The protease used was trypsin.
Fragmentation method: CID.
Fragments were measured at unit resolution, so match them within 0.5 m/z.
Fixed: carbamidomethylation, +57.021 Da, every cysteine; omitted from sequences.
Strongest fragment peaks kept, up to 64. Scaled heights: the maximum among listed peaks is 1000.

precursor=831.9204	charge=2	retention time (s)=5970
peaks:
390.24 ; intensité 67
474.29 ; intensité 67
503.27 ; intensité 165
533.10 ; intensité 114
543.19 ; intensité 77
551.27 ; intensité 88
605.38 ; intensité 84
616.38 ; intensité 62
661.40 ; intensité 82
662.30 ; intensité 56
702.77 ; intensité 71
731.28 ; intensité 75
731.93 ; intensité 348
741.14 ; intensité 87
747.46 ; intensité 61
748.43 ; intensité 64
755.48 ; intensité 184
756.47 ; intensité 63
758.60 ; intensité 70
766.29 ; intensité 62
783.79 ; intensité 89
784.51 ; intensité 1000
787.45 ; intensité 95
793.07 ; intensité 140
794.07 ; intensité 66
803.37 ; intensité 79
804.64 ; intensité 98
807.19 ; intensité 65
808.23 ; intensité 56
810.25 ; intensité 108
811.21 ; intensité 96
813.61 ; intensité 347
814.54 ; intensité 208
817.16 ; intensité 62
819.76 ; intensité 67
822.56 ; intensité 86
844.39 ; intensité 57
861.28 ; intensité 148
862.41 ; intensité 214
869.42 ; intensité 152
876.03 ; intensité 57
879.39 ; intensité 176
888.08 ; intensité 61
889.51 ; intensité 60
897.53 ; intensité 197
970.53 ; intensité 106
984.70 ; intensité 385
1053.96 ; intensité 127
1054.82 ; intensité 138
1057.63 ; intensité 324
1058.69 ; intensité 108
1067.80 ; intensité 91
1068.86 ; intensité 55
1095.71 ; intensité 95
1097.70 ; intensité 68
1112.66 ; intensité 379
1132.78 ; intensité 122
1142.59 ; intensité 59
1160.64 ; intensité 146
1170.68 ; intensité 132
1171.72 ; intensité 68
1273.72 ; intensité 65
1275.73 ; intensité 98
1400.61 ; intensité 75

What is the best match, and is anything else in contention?
GDNTYQSLPAILDQK
Match confidence: 99%

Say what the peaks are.
390.24 [y3] | 503.27 [y4] | 533.10 [b5-18] | 551.27 [b5] | 616.38 [y5] | 661.40 [b6-18] | 748.43 [b7-18] | 766.29 [b7] | 784.51 [y7] | 803.37 [y14(2+)] | 862.41 [b8-17] | 879.39 [b8] | 897.53 [y8] | 984.70 [y9] | 1095.71 [y10-17] | 1112.66 [y10] | 1142.59 [b11-18] | 1160.64 [b11] | 1273.72 [b12] | 1275.73 [y11]

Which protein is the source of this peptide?
Lipoteichoic acid synthase (ltaS, Q99VQ4), residues 324 to 338.